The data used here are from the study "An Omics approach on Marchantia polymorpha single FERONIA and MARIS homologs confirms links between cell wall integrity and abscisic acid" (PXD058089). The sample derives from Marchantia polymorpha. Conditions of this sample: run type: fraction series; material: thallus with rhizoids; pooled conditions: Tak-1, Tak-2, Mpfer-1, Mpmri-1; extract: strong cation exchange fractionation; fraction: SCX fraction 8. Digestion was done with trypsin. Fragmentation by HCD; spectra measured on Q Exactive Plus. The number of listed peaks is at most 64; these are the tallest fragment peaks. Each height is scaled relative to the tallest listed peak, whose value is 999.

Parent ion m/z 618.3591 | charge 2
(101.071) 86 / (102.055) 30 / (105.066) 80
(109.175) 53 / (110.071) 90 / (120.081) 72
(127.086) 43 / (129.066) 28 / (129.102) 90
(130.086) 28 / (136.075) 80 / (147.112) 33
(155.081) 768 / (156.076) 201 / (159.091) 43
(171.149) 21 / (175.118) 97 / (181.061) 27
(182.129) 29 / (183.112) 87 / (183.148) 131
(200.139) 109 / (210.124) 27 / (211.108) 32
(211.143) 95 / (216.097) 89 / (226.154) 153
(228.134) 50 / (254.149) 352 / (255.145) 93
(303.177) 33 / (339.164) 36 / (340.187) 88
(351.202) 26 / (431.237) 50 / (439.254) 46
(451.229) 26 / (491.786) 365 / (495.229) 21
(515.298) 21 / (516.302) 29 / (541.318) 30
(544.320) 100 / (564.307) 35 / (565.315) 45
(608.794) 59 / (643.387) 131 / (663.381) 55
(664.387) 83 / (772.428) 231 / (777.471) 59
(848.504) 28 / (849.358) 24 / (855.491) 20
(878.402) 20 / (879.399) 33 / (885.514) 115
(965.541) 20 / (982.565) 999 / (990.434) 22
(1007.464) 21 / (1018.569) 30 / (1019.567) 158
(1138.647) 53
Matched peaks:
mz,ion
175.118,y1
303.177,y2
431.237,y3
544.320,y4
643.387,y5
772.428,y6
885.514,y7
982.565,y8
491.786,y8++
541.318,y9++
1138.647,y10
155.081,b2
254.149,b3
351.202,b4
965.541,y8-NH3
127.086,a2
226.154,a3
183.148,internal PL-CO
211.143,internal PL
340.187,internal PLE
439.254,internal VPLE
101.071,imm Q
102.055,imm E
Proposed peptide: PGVPLEVIQQR
Estimated confidence: confident
Competing matches: n/a
PTMs: none | Molecular formula: C55H94N16O16 | Calculated monoisotopic mass: 1234.7034 Da | Precursor mass error: +0.2 ppm | Backbone bonds with an ion: 10 of 10 | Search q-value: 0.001 | Protein: lycopene beta-cyclase (AXG93_517s1030, A0A176VI81) | Neutral mass: 1234.704 Da | Order not shown by the fragments: none